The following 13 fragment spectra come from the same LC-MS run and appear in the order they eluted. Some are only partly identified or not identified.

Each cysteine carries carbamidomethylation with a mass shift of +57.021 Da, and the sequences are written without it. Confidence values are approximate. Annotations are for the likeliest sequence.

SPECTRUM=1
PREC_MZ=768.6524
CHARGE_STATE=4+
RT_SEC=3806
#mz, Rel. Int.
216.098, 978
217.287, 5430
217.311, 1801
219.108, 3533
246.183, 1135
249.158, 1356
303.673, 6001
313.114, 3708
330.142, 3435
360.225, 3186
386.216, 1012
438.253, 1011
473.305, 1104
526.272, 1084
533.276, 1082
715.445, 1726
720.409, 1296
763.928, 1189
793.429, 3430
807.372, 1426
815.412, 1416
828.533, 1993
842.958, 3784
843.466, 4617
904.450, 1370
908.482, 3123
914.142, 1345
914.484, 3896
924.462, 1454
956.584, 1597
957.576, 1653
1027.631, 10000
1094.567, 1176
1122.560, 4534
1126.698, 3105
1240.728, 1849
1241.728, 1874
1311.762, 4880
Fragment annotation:
246.18  y2 +VK
360.23  y3 +N
473.31  y4 +L
715.45  y6 +NK
828.53  y7 +I
956.58  y8 +Q
1027.63  y9 +A
1126.70  y10 +V
1240.73  y11 +N
1311.76  y12 +A
720.41  y13^2 +Q
763.93  y14^2 +S
842.96  y16^2 +GT
908.48  y17^2 +M
1094.57  y21^2
330.14  b3 +SNQ
526.27  b11^2
1122.56  b12 +A
313.11  b3-17
807.37  b8-17
216.10  int SQ
843.47  y16^2 13C
1241.73  y11 13C
Top candidate: SNQPPSRGGLGAMMGTSQANVAQINKLNVK at M+3 (0.99)

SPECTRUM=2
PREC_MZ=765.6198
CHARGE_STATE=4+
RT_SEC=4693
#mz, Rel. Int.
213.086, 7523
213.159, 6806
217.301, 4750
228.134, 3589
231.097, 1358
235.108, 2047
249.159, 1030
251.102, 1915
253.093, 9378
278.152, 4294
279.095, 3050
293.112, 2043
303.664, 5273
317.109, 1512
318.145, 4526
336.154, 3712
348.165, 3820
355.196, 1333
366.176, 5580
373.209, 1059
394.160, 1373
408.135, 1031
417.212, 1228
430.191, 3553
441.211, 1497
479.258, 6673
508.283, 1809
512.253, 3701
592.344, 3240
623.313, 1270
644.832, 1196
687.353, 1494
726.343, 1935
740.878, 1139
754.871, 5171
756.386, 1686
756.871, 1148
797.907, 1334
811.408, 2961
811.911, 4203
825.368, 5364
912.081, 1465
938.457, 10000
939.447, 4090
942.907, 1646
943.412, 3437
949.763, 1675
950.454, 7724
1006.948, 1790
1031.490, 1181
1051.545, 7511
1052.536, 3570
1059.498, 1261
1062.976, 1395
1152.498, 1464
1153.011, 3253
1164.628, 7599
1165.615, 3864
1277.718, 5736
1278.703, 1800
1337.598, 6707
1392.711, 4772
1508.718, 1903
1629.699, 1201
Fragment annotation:
278.15  y2 +MK
441.21  y3 +Y
512.25  y4 +A
942.91  y16^2
1006.95  y17^2 +K
1152.50  y19^2 +YQ
213.16  b2 +LV
811.41  b21^3
943.41  y16^2 13C
Top candidate: LVINSDLYQKEGNAWIDRSDNDAYMK at M+1 (0.80); or LVIN[+0.9840]SDLYQKEGNAWIDRSDNDAYMK (0.05); or something unlisted (0.15)
The extra dalton could be deamidation or an isotope peak.

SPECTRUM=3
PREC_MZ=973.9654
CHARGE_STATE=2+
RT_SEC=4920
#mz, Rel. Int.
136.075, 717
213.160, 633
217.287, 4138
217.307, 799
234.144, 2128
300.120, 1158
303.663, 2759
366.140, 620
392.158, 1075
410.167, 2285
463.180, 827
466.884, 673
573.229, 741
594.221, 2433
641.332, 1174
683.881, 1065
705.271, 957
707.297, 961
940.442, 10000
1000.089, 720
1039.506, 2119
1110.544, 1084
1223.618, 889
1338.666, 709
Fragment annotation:
234.14  y2 +SK
641.33  y5 +YMI
940.44  y8 +PSD
1039.51  y9 +V
1110.54  y10 +A
1223.62  y11 +I
1338.67  y12 +D
705.27  b7-18
300.12  int PSD
463.18  int PSDY
594.22  int PSDYM
136.08  imm(Y)
Top candidate: QGGTTYDIAVPSDYMISK at M+1 (0.90)

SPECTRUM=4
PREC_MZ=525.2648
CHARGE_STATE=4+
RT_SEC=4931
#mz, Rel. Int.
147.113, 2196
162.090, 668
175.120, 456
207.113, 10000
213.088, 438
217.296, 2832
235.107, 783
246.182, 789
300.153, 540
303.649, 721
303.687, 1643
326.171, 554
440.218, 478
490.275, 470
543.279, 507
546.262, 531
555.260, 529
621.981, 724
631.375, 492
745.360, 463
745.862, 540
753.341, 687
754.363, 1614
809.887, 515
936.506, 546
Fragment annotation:
147.11  y1 +K
246.18  y2 +V
631.38  y6
555.26  y10^2
754.36  y14^2
621.98  y17^3 +IDK
235.11  b2 +SF
546.26  y10-18^2
745.36  y14-18^2
745.86  y14-17^2
207.11  a2
300.15  int GEL
Top candidate: SFIDKGELVPDEVTNGIVK plus a calcium ion in place of two protons (+37.947 Da), site not determined (0.40); or something unlisted (0.60)

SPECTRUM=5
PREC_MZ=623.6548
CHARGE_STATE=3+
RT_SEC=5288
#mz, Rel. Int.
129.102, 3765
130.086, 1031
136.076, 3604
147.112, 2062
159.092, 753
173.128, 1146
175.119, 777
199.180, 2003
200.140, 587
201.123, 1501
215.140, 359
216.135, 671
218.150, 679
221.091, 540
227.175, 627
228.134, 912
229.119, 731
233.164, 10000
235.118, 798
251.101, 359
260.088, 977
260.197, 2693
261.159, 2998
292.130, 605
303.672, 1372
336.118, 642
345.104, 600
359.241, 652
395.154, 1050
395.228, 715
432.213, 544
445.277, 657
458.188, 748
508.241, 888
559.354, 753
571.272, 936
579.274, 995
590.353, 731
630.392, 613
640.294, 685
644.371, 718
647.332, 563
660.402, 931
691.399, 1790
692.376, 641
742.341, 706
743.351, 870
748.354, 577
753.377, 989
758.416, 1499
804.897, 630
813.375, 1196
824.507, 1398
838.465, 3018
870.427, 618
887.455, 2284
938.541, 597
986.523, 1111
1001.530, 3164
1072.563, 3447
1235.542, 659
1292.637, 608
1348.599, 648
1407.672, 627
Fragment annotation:
147.11  y1 +K
260.20  y2 +I
590.35  y5 +SKD
691.40  y6 +T
838.47  y7 +F
1001.53  y8 +Y
1072.56  y9 +A
1292.64  y11 +GY
1407.67  y12 +D
261.16  b2 +FI
129.10  y1-18
130.09  y1-17
233.16  a2
173.13  int LS-28
199.18  int IL-28
201.12  int LS
216.14  int SK
221.09  int GY
227.18  int IL
229.12  int DI
260.09  int SDG
292.13  int GYA
336.12  int DGY
136.08  imm(Y)
Top candidate: FILSDGYAYFTSKDIK at M+1 (0.99)

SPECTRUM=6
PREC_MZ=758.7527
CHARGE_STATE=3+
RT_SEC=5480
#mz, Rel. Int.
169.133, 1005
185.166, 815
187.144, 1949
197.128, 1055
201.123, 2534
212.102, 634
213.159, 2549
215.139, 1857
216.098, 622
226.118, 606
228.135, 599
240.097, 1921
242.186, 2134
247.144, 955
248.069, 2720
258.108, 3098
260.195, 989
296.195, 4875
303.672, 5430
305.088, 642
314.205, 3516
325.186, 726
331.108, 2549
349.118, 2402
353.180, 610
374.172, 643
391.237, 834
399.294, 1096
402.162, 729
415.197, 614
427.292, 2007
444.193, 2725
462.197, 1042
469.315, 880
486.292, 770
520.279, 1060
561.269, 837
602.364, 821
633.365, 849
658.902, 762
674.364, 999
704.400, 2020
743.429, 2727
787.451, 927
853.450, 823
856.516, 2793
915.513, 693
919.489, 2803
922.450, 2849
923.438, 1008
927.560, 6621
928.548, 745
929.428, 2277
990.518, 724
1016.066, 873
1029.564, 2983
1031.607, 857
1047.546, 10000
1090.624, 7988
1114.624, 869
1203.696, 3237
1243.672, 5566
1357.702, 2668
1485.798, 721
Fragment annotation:
260.20  y2 +IK
391.24  y3 +M
520.28  y4 +E
633.37  y5 +L
704.40  y6 +A
919.49  y8 +SQ
990.52  y9 +A
1047.55  y10 +G
1243.67  y12 +PV
1357.70  y13 +N
1485.80  y14 +K
248.07  b2 +SC
349.12  b3 +T
462.20  b4 +L
561.27  b5 +V
674.36  b6 +L
787.45  b7 +I
1029.56  b9 +KN
242.19  y2-18
331.11  b3-18
444.19  b4-18
216.10  int GAS
228.14  int VGA
296.20  int TLV-18
314.21  int TLV
325.19  int PVGA
374.17  int LEM
427.29  int TLVL
469.32  int LIKN
Top candidate: SCTLVLIKNPVGASQALEMIK at M+2 (0.99)

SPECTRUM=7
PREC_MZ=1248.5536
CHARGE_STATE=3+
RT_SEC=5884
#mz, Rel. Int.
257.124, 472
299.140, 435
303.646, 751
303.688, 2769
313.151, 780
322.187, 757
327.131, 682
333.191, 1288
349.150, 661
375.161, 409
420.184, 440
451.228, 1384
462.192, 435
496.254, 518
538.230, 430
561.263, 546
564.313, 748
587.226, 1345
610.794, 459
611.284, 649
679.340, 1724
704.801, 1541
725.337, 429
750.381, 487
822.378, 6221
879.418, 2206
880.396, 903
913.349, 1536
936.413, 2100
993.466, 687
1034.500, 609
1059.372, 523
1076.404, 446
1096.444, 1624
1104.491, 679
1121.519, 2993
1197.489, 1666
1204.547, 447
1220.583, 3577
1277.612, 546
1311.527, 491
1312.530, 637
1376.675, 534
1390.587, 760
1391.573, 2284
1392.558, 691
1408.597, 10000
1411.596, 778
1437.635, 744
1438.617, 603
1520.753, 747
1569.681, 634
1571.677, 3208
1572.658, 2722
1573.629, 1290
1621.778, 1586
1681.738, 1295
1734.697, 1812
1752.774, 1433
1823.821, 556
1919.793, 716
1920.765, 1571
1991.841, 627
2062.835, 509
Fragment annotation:
333.19  y2 +WK
496.25  y3 +Y
611.28  y4 +D
725.34  y5 +N
822.38  y6 +P
936.41  y7 +N
1096.44  y8 +C
1197.49  y9 +T
1311.53  y10 +N
1408.60  y11 +P
704.80  y11^2
1571.68  y12 +Y
1734.70  y13 +Y
1919.79  y15 +GQ
322.19  b3 +LAH
451.23  b4 +E
564.31  b5 +I
679.34  b6 +D
750.38  b7 +A
879.42  b8 +E
993.47  b9 +N
1121.52  b10 +Q
561.26  b10^2
1220.58  b11 +V
610.79  b11^2
1277.61  b12 +G
1437.64  b13 +C
1681.74  b15 +ML
1752.77  b16 +A
1823.82  b17 +A
1390.59  y11-18
1391.57  y11-17
1104.49  b10-17
257.12  int AGQ
299.14  int YY-28
313.15  int PNT
327.13  int YY
349.15  int GQY
420.18  int AGQY
538.23  int YYPN
587.23  int PNTCN
1312.53  y10 13C
Top candidate: LAHEIDAENQVGCMLAAGQYYPNTCNPNDYWK at M+1 (0.95)

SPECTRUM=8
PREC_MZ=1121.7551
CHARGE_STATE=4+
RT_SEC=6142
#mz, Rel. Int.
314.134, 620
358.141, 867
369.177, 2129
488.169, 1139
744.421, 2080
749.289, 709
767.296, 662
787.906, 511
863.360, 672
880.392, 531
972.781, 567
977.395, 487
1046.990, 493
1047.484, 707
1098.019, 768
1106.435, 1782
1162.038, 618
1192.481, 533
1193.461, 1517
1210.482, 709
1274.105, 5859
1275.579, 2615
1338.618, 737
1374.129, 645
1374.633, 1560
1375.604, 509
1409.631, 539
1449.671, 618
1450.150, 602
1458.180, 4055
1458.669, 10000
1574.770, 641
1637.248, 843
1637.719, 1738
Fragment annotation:
744.42  y5
1574.77  y13
787.91  y13^2
1046.99  y18^2
1274.11  y22^2
1338.62  y23^2 +E
1374.13  y24^2 +A
1458.18  y26^2 +PA
767.30  b6
880.39  b7 +L
1210.48  b10 +NES
1449.67  y26-17^2
488.17  b4-17
749.29  b6-18
863.36  b7-17
977.40  b8-17
1106.44  b9-17
1192.48  b10-18
1193.46  b10-17
314.13  int ESP
358.14  int PEM
369.18  int PAAE
1047.48  y18^2 13C
1374.63  y24^2 13C
1458.67  y26^2 13C
Top candidate: QNFDFDLNESPEMPAAEPQQTQSSSEPQQSAFGDWNLRR at M+2 (0.85); or something unlisted (0.15)

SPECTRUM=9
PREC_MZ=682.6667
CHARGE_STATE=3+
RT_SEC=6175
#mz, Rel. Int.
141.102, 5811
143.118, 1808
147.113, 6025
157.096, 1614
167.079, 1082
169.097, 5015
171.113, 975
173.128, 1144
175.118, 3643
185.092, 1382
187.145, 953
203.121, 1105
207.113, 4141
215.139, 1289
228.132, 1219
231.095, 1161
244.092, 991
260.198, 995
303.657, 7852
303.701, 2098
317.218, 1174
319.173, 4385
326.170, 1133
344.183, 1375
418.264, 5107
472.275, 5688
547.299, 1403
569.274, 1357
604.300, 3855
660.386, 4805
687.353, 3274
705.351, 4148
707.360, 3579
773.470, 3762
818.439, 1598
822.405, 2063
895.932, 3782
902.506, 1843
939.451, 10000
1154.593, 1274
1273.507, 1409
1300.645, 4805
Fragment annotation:
147.11  y1 +K
260.20  y2 +I
317.22  y3 +G
418.26  y4 +T
547.30  y5 +E
660.39  y6 +L
773.47  y7 +I
1300.65  y12
822.41  y15^2 +DDL
895.93  y16^2 +F
939.45  y17^2 +S
169.10  b2 +AP
1273.51  b12
141.10  a2
228.13  a3
143.12  int GI-28
157.10  int PS-28
167.08  int PS-18
171.11  int GI
185.09  int PS
231.10  int ET
326.17  int LET-18
344.18  int LET
Top candidate: APSFDDLSTSTEILETGIK plus a sodium ion in place of a proton (+21.982 Da), site not determined (0.90)

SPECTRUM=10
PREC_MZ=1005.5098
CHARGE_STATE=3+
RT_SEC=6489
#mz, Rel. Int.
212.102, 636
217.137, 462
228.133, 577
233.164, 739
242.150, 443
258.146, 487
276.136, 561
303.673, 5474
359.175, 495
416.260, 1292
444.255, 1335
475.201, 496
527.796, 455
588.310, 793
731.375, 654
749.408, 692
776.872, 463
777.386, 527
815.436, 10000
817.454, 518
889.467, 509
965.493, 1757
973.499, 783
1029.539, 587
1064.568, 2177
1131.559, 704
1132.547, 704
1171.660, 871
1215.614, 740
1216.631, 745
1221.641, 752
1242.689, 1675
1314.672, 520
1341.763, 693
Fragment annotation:
815.44  y8
1029.54  y10 +VD
1215.61  y12 +SV
731.38  y14^2 +FV
973.50  y19^2
233.16  a2
Top candidate: LFQTVEYWPQGTTFVSVVDPGVGSDRK at M+2 (0.60); or something unlisted (0.40)

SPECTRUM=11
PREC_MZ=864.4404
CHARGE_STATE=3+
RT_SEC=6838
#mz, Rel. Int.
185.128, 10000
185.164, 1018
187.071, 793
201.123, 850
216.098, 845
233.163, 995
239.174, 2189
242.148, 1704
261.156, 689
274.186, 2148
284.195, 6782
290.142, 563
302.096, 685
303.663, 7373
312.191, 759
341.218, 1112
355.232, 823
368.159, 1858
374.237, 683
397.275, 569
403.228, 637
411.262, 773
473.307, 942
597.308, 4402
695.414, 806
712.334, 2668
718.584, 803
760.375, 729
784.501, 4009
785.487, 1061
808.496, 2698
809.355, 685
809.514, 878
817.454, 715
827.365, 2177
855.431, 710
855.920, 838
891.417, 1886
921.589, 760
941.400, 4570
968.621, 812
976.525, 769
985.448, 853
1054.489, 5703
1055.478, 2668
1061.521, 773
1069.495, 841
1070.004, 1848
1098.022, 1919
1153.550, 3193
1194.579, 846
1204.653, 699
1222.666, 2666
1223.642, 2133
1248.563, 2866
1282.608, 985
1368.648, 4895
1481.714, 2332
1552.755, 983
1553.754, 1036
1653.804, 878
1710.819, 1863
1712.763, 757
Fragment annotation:
274.19  y2 +VR
403.23  y3 +E
597.31  y5 +GH
712.33  y6 +N[+0.9840]
827.37  y7 +D
941.40  y8 +N
1054.49  y9 +L
1153.55  y10 +V
1368.65  y12 +SQ
1481.71  y13 +L
1552.76  y14 +A
1653.80  y15 +T
1710.82  y16 +G
855.92  y16^2
1069.50  y20^2
1098.02  y21^2 +G
185.13  b2 +IA
284.20  b3 +V
397.28  b4 +L
695.41  b8
809.36  y7-18
201.12  int LS
216.10  int SQ
341.22  int QVL
1070.00  y20^2 13C
1553.75  y14 13C
Top candidate: IAVLGPGSWGTALSQVLNDN[+0.9840]GHEVR (0.99)

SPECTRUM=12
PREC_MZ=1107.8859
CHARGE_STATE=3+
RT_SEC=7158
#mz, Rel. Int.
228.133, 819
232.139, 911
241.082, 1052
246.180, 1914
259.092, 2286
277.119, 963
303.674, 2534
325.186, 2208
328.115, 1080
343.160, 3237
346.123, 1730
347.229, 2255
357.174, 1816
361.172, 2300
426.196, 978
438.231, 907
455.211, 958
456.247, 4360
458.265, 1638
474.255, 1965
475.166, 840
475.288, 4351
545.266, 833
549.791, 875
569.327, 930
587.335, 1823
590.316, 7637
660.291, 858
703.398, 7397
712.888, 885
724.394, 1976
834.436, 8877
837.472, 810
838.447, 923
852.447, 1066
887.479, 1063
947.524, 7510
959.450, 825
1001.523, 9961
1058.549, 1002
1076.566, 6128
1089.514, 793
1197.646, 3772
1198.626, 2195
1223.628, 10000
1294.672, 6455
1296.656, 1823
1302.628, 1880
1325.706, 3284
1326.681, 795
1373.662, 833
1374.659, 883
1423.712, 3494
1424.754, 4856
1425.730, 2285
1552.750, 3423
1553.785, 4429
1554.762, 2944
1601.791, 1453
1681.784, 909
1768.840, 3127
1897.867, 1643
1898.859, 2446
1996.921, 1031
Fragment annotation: nothing assigned
Top candidate: no confident match

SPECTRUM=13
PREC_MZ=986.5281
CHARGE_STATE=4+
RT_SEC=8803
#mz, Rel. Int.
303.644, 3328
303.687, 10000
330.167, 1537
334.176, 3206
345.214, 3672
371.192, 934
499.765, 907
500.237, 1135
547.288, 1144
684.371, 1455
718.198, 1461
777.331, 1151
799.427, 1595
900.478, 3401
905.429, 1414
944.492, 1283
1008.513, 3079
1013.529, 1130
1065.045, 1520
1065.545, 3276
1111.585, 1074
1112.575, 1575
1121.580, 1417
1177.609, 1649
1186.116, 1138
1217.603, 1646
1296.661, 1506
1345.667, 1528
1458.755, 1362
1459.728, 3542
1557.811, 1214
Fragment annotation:
547.29  y5
777.33  y7 +DD
905.43  y8 +K
1217.60  y11 +AQL
1345.67  y12 +Q
1458.76  y13 +L
1557.81  y14 +V
900.48  y16^2 +EI
1008.51  y18^2 +ES
1065.05  y19^2 +L
1121.58  y20^2 +L
944.49  y25^3
371.19  b4
500.24  b5 +E
499.77  b9^2
1111.59  b10 +L
1296.66  b12 +GQ
1459.73  b13 +Y
1112.58  y20-18^2
330.17  int LES
1065.55  y19^2 13C
Top candidate: ALDAEIKEQLGQYLQLLESEIVLQAQLKDDANSQK at M+1 (0.90); or ALDAEIKEQLGQYLQ[+0.9840]LLESEIVLQAQLKDDANSQK (0.10)
The extra dalton could be deamidation or an isotope peak.

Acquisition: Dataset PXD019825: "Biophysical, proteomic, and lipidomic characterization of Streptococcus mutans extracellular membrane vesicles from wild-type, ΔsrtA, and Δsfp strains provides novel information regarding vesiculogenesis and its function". Source organism: Streptococcus mutans serotype C. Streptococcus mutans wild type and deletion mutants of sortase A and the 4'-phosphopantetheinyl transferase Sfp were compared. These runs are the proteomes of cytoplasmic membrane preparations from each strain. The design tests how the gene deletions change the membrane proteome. Experimental condition: material: cytoplasmic membrane; medium: Terleckyj defined medium; genotype: wild type. Protease: trypsin. Spectra were acquired on Q Exactive HF.